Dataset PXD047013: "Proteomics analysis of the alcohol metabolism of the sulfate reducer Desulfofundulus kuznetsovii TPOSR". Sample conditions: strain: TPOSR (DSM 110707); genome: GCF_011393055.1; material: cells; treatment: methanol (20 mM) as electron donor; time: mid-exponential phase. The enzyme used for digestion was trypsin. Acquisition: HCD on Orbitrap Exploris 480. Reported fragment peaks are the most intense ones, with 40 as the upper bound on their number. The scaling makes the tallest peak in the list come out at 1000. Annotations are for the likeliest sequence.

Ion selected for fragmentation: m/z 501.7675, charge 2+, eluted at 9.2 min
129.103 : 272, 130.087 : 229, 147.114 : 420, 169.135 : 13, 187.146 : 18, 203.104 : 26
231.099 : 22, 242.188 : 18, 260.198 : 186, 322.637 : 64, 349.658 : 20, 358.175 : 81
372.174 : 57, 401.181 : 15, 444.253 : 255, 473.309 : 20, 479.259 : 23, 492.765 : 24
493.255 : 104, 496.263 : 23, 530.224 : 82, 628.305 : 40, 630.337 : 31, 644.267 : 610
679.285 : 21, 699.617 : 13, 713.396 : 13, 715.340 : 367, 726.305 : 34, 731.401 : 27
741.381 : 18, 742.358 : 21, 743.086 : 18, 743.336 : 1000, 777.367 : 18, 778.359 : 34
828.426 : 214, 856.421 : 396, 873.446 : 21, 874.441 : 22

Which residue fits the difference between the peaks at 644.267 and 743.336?
Subtraction gives 99.069, which matches the residue mass of valine (V) (99.068).

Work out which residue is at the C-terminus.
K, lysine.

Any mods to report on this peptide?
No, none.

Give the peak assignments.
129.103 -> y1-H2O, 130.087 -> y1-NH3, 147.114 -> y1, 242.188 -> y2-H2O, 260.198 -> y2, 322.637 -> b5²⁺, 372.174 -> b6²⁺, 401.181 -> b3, 444.253 -> y7²⁺, 473.309 -> y4, 492.765 -> p-H2O²⁺, 493.255 -> p-NH3²⁺, 530.224 -> b4, 644.267 -> b5, 715.340 -> a6, 726.305 -> b6-NH3, 731.401 -> y6, 743.336 -> b6, 828.426 -> a7, 856.421 -> b7

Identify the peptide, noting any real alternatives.
DREENVIK [0.99]

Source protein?
Large ribosomal subunit protein uL4 (rplD, A0A1M6G7V7, Desulfofundulus thermosubterraneus), residues 158 to 165.

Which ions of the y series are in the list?
y1, y2, y4, y6 and y7.

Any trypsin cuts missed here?
1, C-terminal to R2.